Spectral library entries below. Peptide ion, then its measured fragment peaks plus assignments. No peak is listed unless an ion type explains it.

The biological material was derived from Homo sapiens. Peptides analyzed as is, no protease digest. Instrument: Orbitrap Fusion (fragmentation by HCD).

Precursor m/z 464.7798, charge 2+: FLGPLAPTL
mz 86.096 intensity 100 imm L/I
mz 120.081 intensity 67 imm F
mz 132.102 intensity 52 y1+
mz 233.150 intensity 5 y2+
mz 233.165 intensity 57 a2+
mz 261.160 intensity 32 b2+
mz 268.166 intensity 5 int(LGP)
mz 312.192 intensity 5 y3-H2O+
mz 330.203 intensity 20 y3+
mz 339.203 intensity 5 int(GPLA)
mz 401.240 intensity 6 y4+
mz 455.774 intensity 7 parent-H2O++
mz 528.318 intensity 5 b5+
mz 571.360 intensity 4 a6+
mz 599.355 intensity 16 b6+
mz 650.387 intensity 6 y7-H2O+
mz 696.408 intensity 5 b7+
mz 797.454 intensity 5 b8+
Confidence in the match: confident, 99%

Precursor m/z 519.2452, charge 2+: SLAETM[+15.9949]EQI
mz 84.044 intensity 16 imm E-H2O
mz 86.096 intensity 68 imm L/I
mz 101.071 intensity 9 imm Q
mz 102.055 intensity 8 imm E
mz 132.102 intensity 34 y1+
mz 173.128 intensity 100 a2+
mz 201.087 intensity 8 int(AE)
mz 201.123 intensity 42 b2+
mz 242.150 intensity 8 y2-H2O+
mz 243.134 intensity 11 y2-NH3+
mz 249.090 intensity 10 int(TM[+15.9949])
mz 258.109 intensity 4 int(EQ)
mz 260.160 intensity 6 y2+
mz 272.161 intensity 11 b3+
mz 277.086 intensity 7 int(M[+15.9949]E)
mz 284.124 intensity 5 int(AET-H2O)
mz 302.135 intensity 4 int(AET)
mz 360.122 intensity 5 int(ETM[+15.9949]-H2O)
mz 372.177 intensity 4 y3-NH3+
mz 378.133 intensity 8 int(ETM[+15.9949])
mz 389.203 intensity 5 y3+
mz 401.203 intensity 13 b4+
mz 405.144 intensity 5 int(M[+15.9949]EQ)
mz 506.191 intensity 7 int(TM[+15.9949]EQ)
mz 510.240 intensity 9 parent-H2O++
mz 510.735 intensity 7 parent-NH3++
mz 536.239 intensity 4 y4+
mz 631.276 intensity 6 b6-H2O+
mz 637.286 intensity 11 y5+
mz 649.286 intensity 8 b6+
mz 760.317 intensity 5 b7-H2O+
mz 766.327 intensity 5 y6+
mz 778.328 intensity 12 b7+
mz 837.364 intensity 17 y7+
mz 888.377 intensity 7 b8-H2O+
mz 906.386 intensity 35 b8+
Confidence in the match: confident, 99%